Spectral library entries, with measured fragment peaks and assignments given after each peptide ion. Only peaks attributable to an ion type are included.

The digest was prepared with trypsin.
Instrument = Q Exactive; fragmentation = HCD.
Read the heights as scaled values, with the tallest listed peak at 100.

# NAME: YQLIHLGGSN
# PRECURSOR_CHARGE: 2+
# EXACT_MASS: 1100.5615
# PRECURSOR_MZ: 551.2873
n	m/z	intensità (%)	assegnazione
1	101.071	3	Q immonium
2	110.072	14	H immonium
3	133.061	19	y_1+
4	136.076	100	Y immonium
5	202.084	5	y_2-H2O+
6	220.093	5	y_2+
7	223.156	3	internal-IH-CO
8	251.151	12	internal-IH
9	275.103	9	b_2-NH3+
10	292.130	26	b_2+
11	364.235	21	internal-LIH
12	405.214	5	b_3+
13	447.218	5	y_5+
14	477.318	7	internal-LIHL
15	567.256	4	y_6-NH3+
16	584.281	18	y_6+
17	697.363	10	y_7+
18	793.424	6	y_8-NH3+
19	810.448	25	y_8+
20	921.480	12	y_9-NH3+
//
Est. probability: 0.99